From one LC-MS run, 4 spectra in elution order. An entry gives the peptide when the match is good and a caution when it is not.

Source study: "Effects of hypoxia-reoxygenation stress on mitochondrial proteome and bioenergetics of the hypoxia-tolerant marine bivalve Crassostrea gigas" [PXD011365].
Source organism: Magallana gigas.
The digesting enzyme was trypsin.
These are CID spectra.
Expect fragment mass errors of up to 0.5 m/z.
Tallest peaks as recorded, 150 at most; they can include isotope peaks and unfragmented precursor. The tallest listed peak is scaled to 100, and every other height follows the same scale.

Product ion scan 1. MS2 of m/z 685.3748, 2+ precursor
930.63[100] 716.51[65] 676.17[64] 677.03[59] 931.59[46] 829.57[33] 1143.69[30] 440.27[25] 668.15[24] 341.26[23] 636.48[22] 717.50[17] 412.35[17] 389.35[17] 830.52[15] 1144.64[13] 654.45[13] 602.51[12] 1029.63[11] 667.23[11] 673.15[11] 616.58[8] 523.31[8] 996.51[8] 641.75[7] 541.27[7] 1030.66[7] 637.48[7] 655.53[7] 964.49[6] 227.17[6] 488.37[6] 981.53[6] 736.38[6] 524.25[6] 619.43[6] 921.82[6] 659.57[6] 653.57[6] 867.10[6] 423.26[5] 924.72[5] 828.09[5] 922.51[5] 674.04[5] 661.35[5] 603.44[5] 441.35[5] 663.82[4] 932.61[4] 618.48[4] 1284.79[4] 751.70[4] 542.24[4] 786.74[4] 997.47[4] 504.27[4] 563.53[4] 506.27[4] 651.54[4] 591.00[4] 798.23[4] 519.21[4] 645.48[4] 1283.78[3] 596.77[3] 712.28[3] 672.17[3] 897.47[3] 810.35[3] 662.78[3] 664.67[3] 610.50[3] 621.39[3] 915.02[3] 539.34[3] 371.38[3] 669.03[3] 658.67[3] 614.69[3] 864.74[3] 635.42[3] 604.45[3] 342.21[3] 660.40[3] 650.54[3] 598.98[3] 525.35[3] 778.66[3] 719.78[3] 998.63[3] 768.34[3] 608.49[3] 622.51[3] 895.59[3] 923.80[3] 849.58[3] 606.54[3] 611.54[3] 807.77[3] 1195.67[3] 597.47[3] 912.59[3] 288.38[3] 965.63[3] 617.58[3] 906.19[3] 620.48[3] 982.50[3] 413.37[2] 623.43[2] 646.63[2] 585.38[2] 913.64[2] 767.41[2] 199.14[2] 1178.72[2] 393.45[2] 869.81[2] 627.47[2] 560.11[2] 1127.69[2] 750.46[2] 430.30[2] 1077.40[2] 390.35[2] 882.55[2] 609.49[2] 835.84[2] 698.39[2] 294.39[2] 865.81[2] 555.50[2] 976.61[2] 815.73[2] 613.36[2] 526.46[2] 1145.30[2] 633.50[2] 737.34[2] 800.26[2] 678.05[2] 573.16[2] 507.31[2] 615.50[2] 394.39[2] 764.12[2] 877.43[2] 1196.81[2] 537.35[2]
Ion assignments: 288.38 = y2 +LR | 389.35 = y3 +T | 488.37 = y4 +V | 602.51 = y5 +N | 716.51 = y6 +N | 829.57 = y7 +I | 930.63 = y8 +T | 1029.63 = y9 +V | 1143.69 = y10 +N | 227.17 = b2 +PE | 341.26 = b3 +N | 440.27 = b4 +V | 541.27 = b5 +T | 654.45 = b6 +I | 882.55 = b8 +NN | 981.53 = b9 +V | 1195.67 = b11 +TL | 585.38 = y5-NH3 | 912.59 = y8-H2O | 423.26 = b4-NH3 | 523.31 = b5-H2O | 636.48 = b6-H2O | 750.46 = b7-H2O | 1178.72 = b11-NH3 | 412.35 = a4 | 676.17 = parent-H2O^2 | 390.35 = y3 13C | 441.35 = b4 13C | 603.44 = y5 13C | 655.53 = b6 13C | 717.50 = y6 13C | 830.52 = y7 13C | 931.59 = y8 13C | 982.50 = b9 13C | 1030.66 = y9 13C | 1144.64 = y10 13C | 1196.81 = b11 13C
Peptide: PENVTINNVTLR (0.99)

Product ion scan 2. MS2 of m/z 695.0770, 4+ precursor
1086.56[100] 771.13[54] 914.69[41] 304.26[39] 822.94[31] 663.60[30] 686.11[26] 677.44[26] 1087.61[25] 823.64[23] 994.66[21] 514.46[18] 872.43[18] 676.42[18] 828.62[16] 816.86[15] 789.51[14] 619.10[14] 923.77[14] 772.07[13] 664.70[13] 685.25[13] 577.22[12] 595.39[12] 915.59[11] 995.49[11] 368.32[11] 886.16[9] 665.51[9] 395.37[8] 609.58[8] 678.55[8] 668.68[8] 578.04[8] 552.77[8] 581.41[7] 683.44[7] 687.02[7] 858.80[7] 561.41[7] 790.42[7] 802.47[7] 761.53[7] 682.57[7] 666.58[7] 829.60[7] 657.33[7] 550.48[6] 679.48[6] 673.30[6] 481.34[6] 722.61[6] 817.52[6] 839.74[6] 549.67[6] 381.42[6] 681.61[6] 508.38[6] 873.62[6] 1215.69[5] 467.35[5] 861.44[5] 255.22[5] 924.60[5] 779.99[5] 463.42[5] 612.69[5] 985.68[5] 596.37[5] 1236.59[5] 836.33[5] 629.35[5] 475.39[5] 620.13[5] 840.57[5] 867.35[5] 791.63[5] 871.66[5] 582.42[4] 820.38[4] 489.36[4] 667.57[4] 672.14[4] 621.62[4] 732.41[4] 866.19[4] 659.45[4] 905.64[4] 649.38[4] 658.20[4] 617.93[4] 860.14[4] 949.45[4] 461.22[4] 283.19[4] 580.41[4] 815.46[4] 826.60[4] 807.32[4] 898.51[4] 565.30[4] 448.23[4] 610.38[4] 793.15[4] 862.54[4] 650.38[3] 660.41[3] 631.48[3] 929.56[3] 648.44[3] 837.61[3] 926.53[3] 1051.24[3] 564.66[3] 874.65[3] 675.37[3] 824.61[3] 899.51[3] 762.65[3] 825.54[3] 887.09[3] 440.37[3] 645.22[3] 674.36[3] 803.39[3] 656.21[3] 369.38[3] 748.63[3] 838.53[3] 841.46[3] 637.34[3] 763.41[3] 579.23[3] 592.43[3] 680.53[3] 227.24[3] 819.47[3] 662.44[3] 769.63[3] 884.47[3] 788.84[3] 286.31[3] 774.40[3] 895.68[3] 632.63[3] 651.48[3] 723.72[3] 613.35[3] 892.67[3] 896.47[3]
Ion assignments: 771.13 = y14^2 | 514.46 = y14^3 | 828.62 = y15^2 +D | 886.16 = y16^2 +D | 914.69 = y17^2 +G | 994.66 = y18^2 +C[Carbamidomethyl] | 663.60 = y18^3 | 822.94 = y22^3 | 577.22 = b4 | 676.42 = b5 +V | 789.51 = b6 +I | 395.37 = b6^2 | 949.45 = b7 +C[Carbamidomethyl] | 1236.59 = b10 +GDD | 619.10 = b10^2 | 790.42 = b6 13C
Peptide: YFEHVIC[Carbamidomethyl]GDDPDTEPKPAPYNALK selected as M+1 (0.95)

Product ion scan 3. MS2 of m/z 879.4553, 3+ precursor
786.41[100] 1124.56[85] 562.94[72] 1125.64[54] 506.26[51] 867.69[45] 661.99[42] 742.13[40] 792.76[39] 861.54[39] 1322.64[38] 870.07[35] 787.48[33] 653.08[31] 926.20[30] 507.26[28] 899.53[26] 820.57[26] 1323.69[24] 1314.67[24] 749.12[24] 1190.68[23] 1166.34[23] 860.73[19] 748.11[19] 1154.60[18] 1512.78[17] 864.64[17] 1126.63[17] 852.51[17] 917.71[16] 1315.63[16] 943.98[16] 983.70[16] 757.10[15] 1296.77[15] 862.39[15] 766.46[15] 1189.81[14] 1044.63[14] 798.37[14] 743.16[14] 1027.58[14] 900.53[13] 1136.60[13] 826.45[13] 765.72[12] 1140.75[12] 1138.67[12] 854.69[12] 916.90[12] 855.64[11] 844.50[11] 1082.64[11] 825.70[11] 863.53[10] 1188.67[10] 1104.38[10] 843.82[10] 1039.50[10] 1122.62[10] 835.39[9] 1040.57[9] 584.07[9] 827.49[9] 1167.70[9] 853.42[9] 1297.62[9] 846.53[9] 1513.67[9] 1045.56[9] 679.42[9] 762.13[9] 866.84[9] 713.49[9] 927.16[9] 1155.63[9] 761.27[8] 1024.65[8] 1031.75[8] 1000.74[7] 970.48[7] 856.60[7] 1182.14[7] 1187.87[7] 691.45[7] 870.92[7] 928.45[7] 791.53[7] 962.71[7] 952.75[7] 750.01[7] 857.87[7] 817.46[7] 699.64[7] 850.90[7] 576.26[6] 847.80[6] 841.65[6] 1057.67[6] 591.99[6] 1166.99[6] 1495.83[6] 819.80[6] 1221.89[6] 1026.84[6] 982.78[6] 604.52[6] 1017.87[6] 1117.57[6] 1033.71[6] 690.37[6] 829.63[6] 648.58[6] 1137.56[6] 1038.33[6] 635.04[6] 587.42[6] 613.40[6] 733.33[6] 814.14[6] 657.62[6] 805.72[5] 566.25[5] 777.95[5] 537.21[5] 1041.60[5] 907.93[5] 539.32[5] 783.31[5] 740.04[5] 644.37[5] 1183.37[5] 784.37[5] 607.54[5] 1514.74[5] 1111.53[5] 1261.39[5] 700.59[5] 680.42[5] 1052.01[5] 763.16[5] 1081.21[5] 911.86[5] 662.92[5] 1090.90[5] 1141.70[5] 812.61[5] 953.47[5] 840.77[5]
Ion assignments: 576.26 = y5 | 786.41 = y7 +PL | 899.53 = y8 +L | 1124.56 = y10 +PQ | 562.94 = y10^2 | 613.40 = y11^2 +T | 1322.64 = y12 +P | 661.99 = y12^2 | 749.12 = y13^2 +C[Propionamide] | 970.48 = y17^2 | 1140.75 = b10 | 1314.67 = b11 +C[Propionamide] | 1512.78 = b13 +PT | 757.10 = b13^2 | 926.20 = b16^2 +PQL | 1138.67 = b20^2 | 566.25 = b5-H2O | 679.42 = b6-H2O | 1122.62 = b10-H2O | 787.48 = y7 13C | 900.53 = y8 13C | 1125.64 = y10 13C | 1315.63 = b11 13C | 1323.69 = y12 13C | 1513.67 = b13 13C
Peptide: EKPTQLGC[Carbamidomethyl]LLC[Propionamide]PTPQLPLSQGER (0.75); else none of these (0.25)

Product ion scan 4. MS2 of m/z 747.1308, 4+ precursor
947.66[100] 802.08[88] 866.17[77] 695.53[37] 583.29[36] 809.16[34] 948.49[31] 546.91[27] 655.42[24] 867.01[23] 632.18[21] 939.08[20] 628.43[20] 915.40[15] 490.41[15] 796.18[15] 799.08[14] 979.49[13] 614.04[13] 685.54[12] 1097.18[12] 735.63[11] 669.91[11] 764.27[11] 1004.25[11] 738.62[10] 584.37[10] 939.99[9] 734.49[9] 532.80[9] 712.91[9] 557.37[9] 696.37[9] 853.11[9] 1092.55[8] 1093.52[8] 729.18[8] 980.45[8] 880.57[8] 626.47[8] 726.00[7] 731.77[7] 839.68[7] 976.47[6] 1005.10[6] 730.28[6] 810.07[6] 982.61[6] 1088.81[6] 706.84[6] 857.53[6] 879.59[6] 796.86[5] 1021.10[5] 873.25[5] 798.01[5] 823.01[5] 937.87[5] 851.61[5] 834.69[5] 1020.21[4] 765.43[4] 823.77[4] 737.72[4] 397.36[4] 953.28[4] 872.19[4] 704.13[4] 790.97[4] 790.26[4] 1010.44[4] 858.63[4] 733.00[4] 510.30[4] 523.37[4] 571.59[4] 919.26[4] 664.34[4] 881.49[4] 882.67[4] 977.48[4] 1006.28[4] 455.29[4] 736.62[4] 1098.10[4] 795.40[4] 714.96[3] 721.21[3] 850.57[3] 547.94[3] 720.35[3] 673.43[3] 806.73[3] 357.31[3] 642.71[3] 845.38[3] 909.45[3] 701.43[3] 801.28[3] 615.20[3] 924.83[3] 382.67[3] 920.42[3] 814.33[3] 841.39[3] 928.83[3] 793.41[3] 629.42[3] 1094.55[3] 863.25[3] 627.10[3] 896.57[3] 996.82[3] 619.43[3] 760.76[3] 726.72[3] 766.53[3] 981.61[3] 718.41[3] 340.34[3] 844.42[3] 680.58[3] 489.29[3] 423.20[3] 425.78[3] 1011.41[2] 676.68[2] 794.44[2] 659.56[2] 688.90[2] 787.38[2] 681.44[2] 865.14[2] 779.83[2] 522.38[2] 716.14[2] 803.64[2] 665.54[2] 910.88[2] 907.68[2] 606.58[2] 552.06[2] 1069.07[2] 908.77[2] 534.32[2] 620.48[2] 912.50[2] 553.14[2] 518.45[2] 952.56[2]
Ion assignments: nothing assigned
Peptide: no peptide assigned